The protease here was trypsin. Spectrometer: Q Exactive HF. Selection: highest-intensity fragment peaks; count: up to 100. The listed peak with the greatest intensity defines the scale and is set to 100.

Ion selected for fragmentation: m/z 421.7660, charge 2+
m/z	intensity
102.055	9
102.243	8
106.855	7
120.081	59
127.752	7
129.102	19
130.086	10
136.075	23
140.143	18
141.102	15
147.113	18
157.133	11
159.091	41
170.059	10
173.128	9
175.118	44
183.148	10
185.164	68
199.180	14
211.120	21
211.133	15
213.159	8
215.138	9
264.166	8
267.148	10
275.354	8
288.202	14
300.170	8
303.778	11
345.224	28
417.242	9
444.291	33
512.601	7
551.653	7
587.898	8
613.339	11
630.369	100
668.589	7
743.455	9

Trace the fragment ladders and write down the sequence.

The precursor ion (m/z 421.7660, charge 2+) has a neutral mass of 841.517 Da.

y series, reading in from the C-terminus, initial value water plus a proton (19.018):
y1 175.118: +156.100 = R
y2 288.202: +113.084 = L/I
y3 345.224: +57.022 = G
y4 444.291: +99.067 = V
y5 630.369: +186.078 = W
y6 743.455: +113.086 = L/I
The whole peptide (MH+) lies 99.07 above the last y ion, matching V

The spectrum matches VLWVGIR, whose calculated mass is 841.517 Da. The masses do not tell L from I, so that choice is not read from the ladders.

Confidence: almost certain
Matched peaks: 630.37: y5 | 185.16: a2 | 175.12: y1 | 159.09: Imm-W | 444.29: y4 | 345.22: y3 | 288.20: y2 | 613.34: y5-17 | 743.46: y6 | 300.17: LW internal | 213.16: b2